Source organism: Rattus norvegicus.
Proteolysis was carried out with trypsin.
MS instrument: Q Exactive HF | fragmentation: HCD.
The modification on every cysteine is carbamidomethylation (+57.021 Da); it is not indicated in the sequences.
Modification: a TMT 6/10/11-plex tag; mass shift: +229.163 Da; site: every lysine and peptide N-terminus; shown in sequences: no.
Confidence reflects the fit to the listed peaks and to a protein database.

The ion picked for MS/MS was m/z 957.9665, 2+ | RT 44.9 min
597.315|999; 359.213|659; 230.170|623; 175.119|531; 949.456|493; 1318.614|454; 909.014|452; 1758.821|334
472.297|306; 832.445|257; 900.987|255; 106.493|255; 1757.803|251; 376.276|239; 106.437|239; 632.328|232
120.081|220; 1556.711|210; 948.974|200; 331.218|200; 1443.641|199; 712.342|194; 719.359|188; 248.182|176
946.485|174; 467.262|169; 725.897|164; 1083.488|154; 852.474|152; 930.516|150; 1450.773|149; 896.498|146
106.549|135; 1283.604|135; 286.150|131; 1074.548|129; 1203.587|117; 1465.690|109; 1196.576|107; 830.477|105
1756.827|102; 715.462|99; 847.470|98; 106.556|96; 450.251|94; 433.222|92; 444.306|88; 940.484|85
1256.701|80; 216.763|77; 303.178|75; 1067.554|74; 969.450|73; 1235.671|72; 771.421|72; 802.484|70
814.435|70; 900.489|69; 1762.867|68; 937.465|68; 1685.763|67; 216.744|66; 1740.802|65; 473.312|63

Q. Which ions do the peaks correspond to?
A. 175.119 is y1, 303.178 is y2, 450.251 is y3, 597.315 is y4, 712.342 is y5, 969.450 is y7, 1083.488 is y8, 1196.576 is y9, 1283.604 is y10, 1443.641 is y11, 1556.711 is y12, 359.213 is b1, 472.297 is b2, 632.328 is b3, 719.359 is b4, 832.445 is b5, 946.485 is b6, 1074.548 is b7, 1203.587 is b8, 1318.614 is b9, 1465.690 is b10, 1740.802 is b12, 286.150 is y2-NH3, 433.222 is y3-NH3, 814.435 is b5-H2O, 331.218 is a1, 444.306 is a2, 949.456 is precursor-NH3^2, 120.081 is Imm-F, 230.170 is tag ion

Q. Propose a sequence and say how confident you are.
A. ELCSLNQEDFFQR (99%)

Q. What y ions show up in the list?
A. y1, y2, y3, y4, y5, y7, y8, y9, y10, y11 and y12.

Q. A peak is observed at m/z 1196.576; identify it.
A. m/z 1196.576 represents y9, namely the last 9 residues (LNQEDFFQR), charge 1+.

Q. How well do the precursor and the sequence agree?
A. Compared with the calculated m/z (957.9645), the error amounts to +2.1 ppm.